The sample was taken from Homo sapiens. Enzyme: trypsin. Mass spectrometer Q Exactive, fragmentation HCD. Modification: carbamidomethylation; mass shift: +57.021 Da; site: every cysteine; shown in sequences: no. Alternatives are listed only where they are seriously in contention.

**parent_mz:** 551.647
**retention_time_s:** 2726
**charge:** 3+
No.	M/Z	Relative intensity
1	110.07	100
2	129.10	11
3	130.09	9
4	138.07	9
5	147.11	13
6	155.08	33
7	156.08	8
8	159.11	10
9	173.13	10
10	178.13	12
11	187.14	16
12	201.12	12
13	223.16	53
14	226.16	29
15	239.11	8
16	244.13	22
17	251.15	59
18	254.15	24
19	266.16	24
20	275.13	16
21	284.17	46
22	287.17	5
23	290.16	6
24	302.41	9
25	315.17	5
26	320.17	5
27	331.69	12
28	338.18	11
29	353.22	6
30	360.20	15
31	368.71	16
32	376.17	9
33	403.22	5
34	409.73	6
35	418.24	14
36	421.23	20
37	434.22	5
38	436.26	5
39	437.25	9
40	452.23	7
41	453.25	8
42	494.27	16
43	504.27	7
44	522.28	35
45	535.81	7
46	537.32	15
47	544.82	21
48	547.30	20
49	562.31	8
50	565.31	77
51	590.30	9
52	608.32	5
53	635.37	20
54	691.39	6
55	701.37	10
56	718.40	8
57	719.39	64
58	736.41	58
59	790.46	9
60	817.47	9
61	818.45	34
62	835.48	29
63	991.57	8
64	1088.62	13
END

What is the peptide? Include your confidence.
HLSVGAPGVVTITHHK (confident, 99%)

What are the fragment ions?
147.11: y1, 284.17: y2, 421.23: y3, 522.28: y4, 635.37: y5, 736.41: y6, 368.71: y6(2+), 835.48: y7, 418.24: y7(2+), 991.57: y9, 1088.62: y10, 544.82: y10(2+), 251.15: b2, 338.18: b3, 437.25: b4, 494.27: b5, 565.31: b6, 331.69: b7(2+), 719.39: b8, 360.20: b8(2+), 818.45: b9, 409.73: b9(2+), 129.10: y1-H2O, 130.09: y1-NH3, 266.16: y2-H2O, 403.22: y3-H2O, 504.27: y4-H2O, 718.40: y6-H2O, 817.47: y7-H2O, 535.81: y10-H2O(2+), 320.17: b3-H2O, 547.30: b6-H2O, 701.37: b8-H2O, 223.16: a2, 537.32: a6, 691.39: a8, 790.46: a9, 155.08: internal PG, 173.13: internal LS-CO, 201.12: internal LS, 239.11: internal TH, 244.13: internal SVG, 254.15: internal PGV, 275.13: internal HH, 315.17: internal SVGA, 353.22: internal PGVV, 376.17: internal THH, 453.25: internal TITH, 110.07: immonium H

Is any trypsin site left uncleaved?
There are none.

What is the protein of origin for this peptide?
Oxysterol-binding protein-related protein 10 (OSBPL10, Q9BXB5), residues 207 to 222.

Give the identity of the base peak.
The peak at m/z 110.07 is assigned to immonium H, which represents the immonium ion of histidine.